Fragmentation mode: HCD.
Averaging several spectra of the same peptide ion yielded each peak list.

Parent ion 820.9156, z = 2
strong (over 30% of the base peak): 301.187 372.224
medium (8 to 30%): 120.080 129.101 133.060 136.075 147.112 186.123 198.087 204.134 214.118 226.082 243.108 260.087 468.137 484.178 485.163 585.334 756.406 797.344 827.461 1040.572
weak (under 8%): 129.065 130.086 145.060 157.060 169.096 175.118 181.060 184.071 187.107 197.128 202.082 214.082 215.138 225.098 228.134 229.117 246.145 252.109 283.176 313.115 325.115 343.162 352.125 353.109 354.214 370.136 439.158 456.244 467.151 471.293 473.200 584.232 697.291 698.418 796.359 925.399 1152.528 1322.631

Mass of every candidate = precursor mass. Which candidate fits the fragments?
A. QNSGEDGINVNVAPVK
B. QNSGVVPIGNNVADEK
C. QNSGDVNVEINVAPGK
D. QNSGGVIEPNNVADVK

Choice C (QNSGDVNVEINVAPGK). Series b and y, matched ions: 2 for A, 2 for B, 10 for C and 2 for D.

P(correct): 0.99
Identified fragments:
129.101  y1-H2O
130.086  y1-NH3
145.060  internal-SG
147.112  y1
169.096  internal-AP
184.071  internal-NS-H2O
186.123  y2-H2O
187.107  y2-NH3
202.082  internal-NS
204.134  y2
214.118  internal-VN
225.098  b2-H2O
226.082  b2-NH3
228.134  internal-IN
229.117  internal-VE
243.108  b2
260.087  internal-SGD
283.176  y3-H2O
301.187  y3
313.115  b3-NH3
343.162  internal-NVE
354.214  y4-H2O
370.136  b4-NH3
372.224  y4
456.244  internal-NVEI
471.293  y5
484.178  b5-H2O
485.163  b5-NH3
584.232  b6-NH3
585.334  y6
697.291  b7-H2O
698.418  y7
796.359  b8-H2O
797.344  b8-NH3
827.461  y8
925.399  b9-H2O
1040.572  y10
1152.528  b11-H2O
1322.631  b13-H2O